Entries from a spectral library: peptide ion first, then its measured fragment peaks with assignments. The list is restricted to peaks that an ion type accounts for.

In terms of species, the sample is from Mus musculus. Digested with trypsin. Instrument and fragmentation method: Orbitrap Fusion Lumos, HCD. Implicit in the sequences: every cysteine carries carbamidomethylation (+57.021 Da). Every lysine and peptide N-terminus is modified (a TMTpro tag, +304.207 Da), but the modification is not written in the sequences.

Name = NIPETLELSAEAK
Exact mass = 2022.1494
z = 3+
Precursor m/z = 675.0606
159.08 -> 0.087 [int SA]
215.14 -> 0.146 [int TL]
227.10 -> 0.110 [int PE]
243.13 -> 0.099 [int LE]
305.21 -> 0.199 [intact tag]
344.18 -> 0.066 [int ETL]
419.26 -> 0.162 [b1]
451.32 -> 0.963 [y1]
504.35 -> 0.135 [a2]
522.36 -> 0.605 [y2]
532.34 -> 1.000 [b2]
570.28 -> 0.067 [int PETLE]
633.39 -> 0.102 [y3-H2O]
651.40 -> 0.319 [y3]
722.44 -> 0.243 [y4]
758.44 -> 0.353 [b4]
809.47 -> 0.320 [y5]
841.48 -> 0.307 [b5-H2O]
859.49 -> 0.507 [b5]
972.57 -> 0.091 [b6]
1101.61 -> 0.347 [b7]
Match confidence: near certain, 99%

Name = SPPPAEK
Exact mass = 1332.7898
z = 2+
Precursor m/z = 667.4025
305.21 -> 0.338 [intact tag]
363.20 -> 0.047 [int PPPA]
364.25 -> 0.148 [a1]
374.73 -> 0.105 [y4++]
392.25 -> 0.671 [b1]
423.26 -> 0.468 [y5++]
451.32 -> 0.600 [y1]
471.78 -> 0.342 [y6++]
492.24 -> 0.067 [int PPPAE]
580.36 -> 0.087 [y2]
651.40 -> 0.056 [y3]
658.40 -> 0.041 [parent-H2O++]
658.89 -> 0.048 [parent-NH3++]
748.45 -> 0.393 [y4]
845.51 -> 0.515 [y5]
883.49 -> 0.052 [b6]
924.55 -> 0.033 [y6-H2O]
942.56 -> 1.000 [y6]
Match confidence: near certain, 99%

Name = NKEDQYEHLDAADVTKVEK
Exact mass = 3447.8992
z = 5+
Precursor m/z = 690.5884
110.07 -> 0.664 [H immonium]
136.08 -> 0.185 [Y immonium]
223.16 -> 0.067 [int HL-CO]
251.15 -> 0.067 [int HL]
305.22 -> 0.174 [intact tag]
366.18 -> 0.077 [int HLD]
426.28 -> 0.113 [b2++]
451.32 -> 0.327 [y1]
490.81 -> 0.152 [b3++]
548.32 -> 0.487 [b4++]
551.62 -> 0.291 [b8+++]
556.37 -> 0.103 [y4++]
580.36 -> 0.266 [y2]
606.90 -> 0.195 [y5++]
612.35 -> 0.559 [b5++]
627.66 -> 0.406 [b10+++]
651.34 -> 0.066 [b11+++]
651.67 -> 0.113 [b11+++ isotope]
656.43 -> 0.182 [y6++]
679.43 -> 0.251 [y3]
693.88 -> 0.366 [b6++]
713.36 -> 0.171 [b13+++]
713.94 -> 0.135 [y7++]
714.44 -> 0.138 [y7++ isotope]
749.46 -> 0.141 [y8++]
749.96 -> 0.164 [y8++ isotope]
758.40 -> 1.000 [b7++]
784.98 -> 0.214 [y9++]
826.93 -> 0.109 [b8++]
827.43 -> 0.126 [b8++ isotope]
842.49 -> 0.320 [y10++]
899.04 -> 0.134 [y11++]
899.54 -> 0.167 [y11++ isotope]
967.57 -> 0.058 [y12++]
1069.54 -> 0.060 [b13++]
1070.04 -> 0.090 [b13++ isotope]
Match confidence: near certain, 99%

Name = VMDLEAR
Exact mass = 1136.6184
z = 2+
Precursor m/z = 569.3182
102.06 -> 0.049 [E immonium]
112.09 -> 0.039 [R-NH3 immonium]
158.09 -> 0.113 [y1-NH3]
175.12 -> 0.441 [y1]
229.13 -> 0.116 [y2-NH3]
243.13 -> 0.028 [int LE]
246.16 -> 1.000 [y2]
305.21 -> 0.113 [intact tag]
375.20 -> 0.031 [y3]
376.29 -> 0.079 [a1]
404.28 -> 0.265 [b1]
471.26 -> 0.030 [y4-NH3]
488.28 -> 0.903 [y4]
489.20 -> 0.030 [int MDLE]
535.32 -> 0.079 [b2]
560.31 -> 0.034 [parent-H2O++]
586.29 -> 0.029 [y5-NH3]
603.31 -> 0.055 [y5]
650.35 -> 0.745 [b3]
734.35 -> 0.139 [y6]
763.44 -> 0.252 [b4]
864.48 -> 0.063 [a5]
892.48 -> 0.419 [b5]
Match confidence: near certain, 99%